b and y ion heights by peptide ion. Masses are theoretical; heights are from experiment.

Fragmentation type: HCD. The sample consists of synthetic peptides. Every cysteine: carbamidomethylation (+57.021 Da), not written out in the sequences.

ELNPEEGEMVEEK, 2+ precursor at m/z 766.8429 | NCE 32
147.113 27 y1
243.134 47 b2
276.155 25 y2
357.177 12 b3
405.198 23 y3
504.266 20 y4
540.232 17 y9++
588.758 63 y10++
635.307 25 y5
645.780 5 y11++
712.315 1 b6
764.349 9 y6
821.371 47 y7
950.414 43 y8
1079.456 25 y9
1176.509 100 y10
1290.552 12 y11

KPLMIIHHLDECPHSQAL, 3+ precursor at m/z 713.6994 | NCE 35
132.102 39 y1
203.139 18 y2
226.155 59 b2
331.198 11 y3
339.239 39 b3
417.257 5 b7++
418.230 9 y4
470.280 32 b4
485.786 20 b8++
542.328 7 b9++
555.289 41 y5
583.364 39 b5
599.842 20 b10++
652.341 100 y6
653.796 34 y11++
664.363 25 b11++
722.325 20 y12++
744.379 23 b12++
778.867 14 y13++
792.905 9 b13++
812.372 18 y7
833.507 98 b7
900.930 18 y15++
904.950 27 b15++
941.415 23 y8
957.472 11 y16++
1005.998 25 y17++
1056.442 34 y9
1169.526 30 y10
1306.584 30 y11
1443.643 9 y12

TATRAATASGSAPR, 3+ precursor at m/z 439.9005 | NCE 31
173.092 27 b2
175.119 16 y1
215.624 7 y4++
272.172 32 y2
286.661 4 b6++
337.185 5 b7++
343.209 22 y3
372.704 5 b8++
430.241 53 y4
487.262 99 y5
501.278 10 b5
572.315 28 b6
573.305 66 y12++
574.294 100 y6
608.823 21 y13++
645.331 29 y7
673.363 35 b7
744.400 40 b8
746.379 7 y8
831.432 6 b9

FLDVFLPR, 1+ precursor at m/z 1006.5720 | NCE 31
175.119 3 y1
261.160 6 b2
272.172 23 y2
376.187 20 b3
385.256 5 y3
475.255 22 b4
532.324 9 y4
622.324 14 b5
631.393 100 y5
735.408 6 b6
746.420 5 y6